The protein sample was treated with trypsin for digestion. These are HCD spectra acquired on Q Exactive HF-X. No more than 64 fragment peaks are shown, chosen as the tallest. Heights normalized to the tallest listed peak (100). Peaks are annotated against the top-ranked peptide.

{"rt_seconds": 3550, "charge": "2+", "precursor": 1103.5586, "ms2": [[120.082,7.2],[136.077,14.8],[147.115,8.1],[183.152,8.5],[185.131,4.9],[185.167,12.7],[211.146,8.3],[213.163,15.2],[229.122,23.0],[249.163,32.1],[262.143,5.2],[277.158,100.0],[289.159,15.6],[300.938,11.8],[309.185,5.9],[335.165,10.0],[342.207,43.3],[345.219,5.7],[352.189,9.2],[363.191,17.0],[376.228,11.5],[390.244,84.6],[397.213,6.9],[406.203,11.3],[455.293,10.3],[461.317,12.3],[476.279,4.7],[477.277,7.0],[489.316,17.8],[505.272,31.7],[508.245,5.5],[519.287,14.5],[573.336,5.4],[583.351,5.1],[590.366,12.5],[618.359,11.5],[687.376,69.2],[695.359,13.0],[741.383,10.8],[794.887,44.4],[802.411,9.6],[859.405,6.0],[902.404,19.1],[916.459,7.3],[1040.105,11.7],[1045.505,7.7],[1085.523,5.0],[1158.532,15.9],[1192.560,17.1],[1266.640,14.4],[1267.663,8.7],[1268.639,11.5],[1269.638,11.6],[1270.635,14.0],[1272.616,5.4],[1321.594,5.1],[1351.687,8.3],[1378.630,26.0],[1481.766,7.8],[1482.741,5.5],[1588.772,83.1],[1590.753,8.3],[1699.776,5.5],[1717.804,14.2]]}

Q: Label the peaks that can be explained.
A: F immonium 120.08; Y immonium 136.08; y1 147.12; int. PL-CO 183.15; int. LV-CO 185.17; int. PL 211.15; int. LV 213.16; int. VE 229.12; a2 249.16; y2 262.14; b2 277.16; int. LVE 342.21; y3 363.19; int. YLV 376.23; b3 390.24; int. EPLG 397.21; a4 461.32; y4 476.28; b4 489.32; int. YLVE 505.27; a5 590.37; b5 618.36; y6 687.38; y14++ 794.89; y7 802.41; y15++ 859.41; y8 916.46; y9 1045.51; y10 1192.56; y11 1321.59; y12 1378.63; y14 1588.77; y15 1717.80

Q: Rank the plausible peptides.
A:
#1 IYLVEPLGEFENDPNLTDK: 90%